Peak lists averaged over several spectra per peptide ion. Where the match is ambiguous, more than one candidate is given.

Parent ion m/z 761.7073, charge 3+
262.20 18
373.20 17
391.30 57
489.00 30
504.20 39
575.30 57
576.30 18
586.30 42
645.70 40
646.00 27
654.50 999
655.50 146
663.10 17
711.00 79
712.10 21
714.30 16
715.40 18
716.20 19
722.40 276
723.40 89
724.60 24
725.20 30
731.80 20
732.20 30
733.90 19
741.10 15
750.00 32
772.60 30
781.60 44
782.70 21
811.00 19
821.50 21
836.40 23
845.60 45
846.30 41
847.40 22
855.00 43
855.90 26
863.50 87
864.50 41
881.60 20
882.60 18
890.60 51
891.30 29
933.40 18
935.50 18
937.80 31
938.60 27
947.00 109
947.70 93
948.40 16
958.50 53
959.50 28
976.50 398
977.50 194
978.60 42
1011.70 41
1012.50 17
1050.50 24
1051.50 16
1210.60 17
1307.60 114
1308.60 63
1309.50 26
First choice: EDHPLASLLPC(+57.02)DNVFAIESR
Probability: 99%
Modifications: carbamidomethylation on C11 | Backbone bonds with an ion: 11 of 19 | Order not shown by the fragments: E1-L8, S19-R20
Labelled peaks:
654.50,y11^2
976.50,b9
722.40,y6
977.50,b9+i
1307.60,y11
947.00,b17^2
723.40,y6+i
863.50,b8
711.00,y12^2
1308.60,y11+i
575.30,y5
391.30,y3
958.50,b9-H2O
890.60,b16^2
781.60,b14^2
855.00,b15^2
864.50,b8+i
504.20,y4
959.50,b9-H2O+i
1050.50,y9
821.50,y7
731.80,b13^2
576.30,y5+i
262.20,y2
935.50,y8
1210.60,y10
1051.50,y9+i

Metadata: Sample organism: Escherichia coli. Acquired with CID fragmentation. The fragment scans are low resolution (about ±0.5 m/z).